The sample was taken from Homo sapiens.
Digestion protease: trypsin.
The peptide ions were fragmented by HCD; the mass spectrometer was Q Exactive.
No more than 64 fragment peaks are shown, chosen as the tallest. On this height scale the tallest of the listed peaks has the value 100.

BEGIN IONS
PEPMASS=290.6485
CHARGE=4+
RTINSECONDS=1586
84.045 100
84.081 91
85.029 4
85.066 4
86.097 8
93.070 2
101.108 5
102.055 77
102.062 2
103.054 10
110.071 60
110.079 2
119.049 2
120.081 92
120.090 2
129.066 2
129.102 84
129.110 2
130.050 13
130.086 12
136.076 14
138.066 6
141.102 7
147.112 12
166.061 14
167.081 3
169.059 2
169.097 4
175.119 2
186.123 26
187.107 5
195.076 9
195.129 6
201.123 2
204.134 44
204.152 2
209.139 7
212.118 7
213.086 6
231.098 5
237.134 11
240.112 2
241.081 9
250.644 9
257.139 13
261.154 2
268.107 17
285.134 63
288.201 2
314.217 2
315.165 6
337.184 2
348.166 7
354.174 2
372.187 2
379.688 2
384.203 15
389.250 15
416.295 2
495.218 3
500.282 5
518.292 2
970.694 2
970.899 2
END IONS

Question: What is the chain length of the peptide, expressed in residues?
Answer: It contains 10 residues.

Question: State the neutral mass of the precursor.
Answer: In daltons, 1158.565, from (m/z − 1.00728) × 4.

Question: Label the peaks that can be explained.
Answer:
84.045  E-H2O immonium
84.081  K-NH3 immonium
101.108  K immonium
102.055  E immonium
110.071  H immonium
120.081  F immonium
129.102  y1-H2O
130.086  y1-NH3
147.112  y1
186.123  y2-H2O
187.107  y2-NH3
195.129  y4^2
204.134  y2
250.644  y5-H2O^2
257.139  a2
285.134  b2
314.217  y3-H2O
315.165  y6-H2O^2
372.187  internal EGKG
379.688  y7-H2O^2
384.203  b3
389.250  y4
495.218  internal HVEE
500.282  y5-H2O
518.292  y5

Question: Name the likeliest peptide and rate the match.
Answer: FHVEEEGKGK 99%

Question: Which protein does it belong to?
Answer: Phosphoglycerate kinase 1 (PGK1, P00558), residues 124 to 133.

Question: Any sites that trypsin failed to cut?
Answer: 1 found, after K8.

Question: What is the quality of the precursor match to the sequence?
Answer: Calculation gives m/z 290.6490, hence an error of -1.8 ppm.